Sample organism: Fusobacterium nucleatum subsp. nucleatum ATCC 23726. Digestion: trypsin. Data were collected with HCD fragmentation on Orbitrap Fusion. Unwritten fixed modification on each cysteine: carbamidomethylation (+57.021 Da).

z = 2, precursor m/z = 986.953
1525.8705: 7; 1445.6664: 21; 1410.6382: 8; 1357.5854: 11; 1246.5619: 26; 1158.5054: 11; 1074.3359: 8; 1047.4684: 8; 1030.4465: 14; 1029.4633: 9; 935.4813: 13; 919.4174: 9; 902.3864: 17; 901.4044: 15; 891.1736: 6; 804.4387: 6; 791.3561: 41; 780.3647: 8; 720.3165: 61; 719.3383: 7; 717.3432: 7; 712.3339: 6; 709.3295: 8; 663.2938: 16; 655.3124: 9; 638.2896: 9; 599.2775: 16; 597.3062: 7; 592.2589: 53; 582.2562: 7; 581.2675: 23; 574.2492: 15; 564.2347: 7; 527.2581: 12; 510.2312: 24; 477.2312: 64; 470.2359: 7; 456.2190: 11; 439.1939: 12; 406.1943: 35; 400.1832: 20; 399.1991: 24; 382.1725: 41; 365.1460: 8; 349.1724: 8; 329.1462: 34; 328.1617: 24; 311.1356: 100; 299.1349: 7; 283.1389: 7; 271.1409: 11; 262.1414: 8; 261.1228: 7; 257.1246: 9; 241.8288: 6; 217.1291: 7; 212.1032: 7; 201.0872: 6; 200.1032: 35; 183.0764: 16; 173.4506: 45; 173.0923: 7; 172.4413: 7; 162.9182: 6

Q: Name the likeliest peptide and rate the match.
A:
- EAQAQAQAQQQAGAN(+0.98)AGSDK, probability 99%

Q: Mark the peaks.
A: a2 (173.0923) | b2-H2O (183.0764) | internal AQ (200.1032) | b2 (201.0872) | internal QQ (257.1246) | y2 (262.1414) | internal AQA (271.1409) | b3-H2O (311.1356) | internal QAQ (328.1617) | b3 (329.1462) | y3 (349.1724) | b4-H2O (382.1725) | internal AQAQ (399.1991) | b4 (400.1832) | y4 (406.1943) | internal QAQQ (456.2190) | y5 (477.2312) | b5-H2O (510.2312) | y6-H2O (574.2492) | b6-H2O (581.2675) | b6-NH3 (582.2562) | y6 (592.2589) | b6 (599.2775) | y7 (663.2938) | b7-H2O (709.3295) | y8 (720.3165) | b8-H2O (780.3647) | y9 (791.3561) | y10-H2O (901.4044) | y10-NH3 (902.3864) | y10 (919.4174) | y11-H2O (1029.4633) | y11-NH3 (1030.4465) | y11 (1047.4684) | y12-NH3 (1158.5054) | y13 (1246.5619) | y15 (1445.6664)

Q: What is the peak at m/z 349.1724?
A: The annotation at m/z 349.1724 is y3, which stands for the last 3 residues (SDK), charge 1+.

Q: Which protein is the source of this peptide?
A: Chaperone protein DnaK (dnaK, D5RES0), residues 576 to 595.

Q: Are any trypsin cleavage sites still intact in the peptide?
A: Zero missed sites.

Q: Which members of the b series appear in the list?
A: b2, b3, b4 and b6.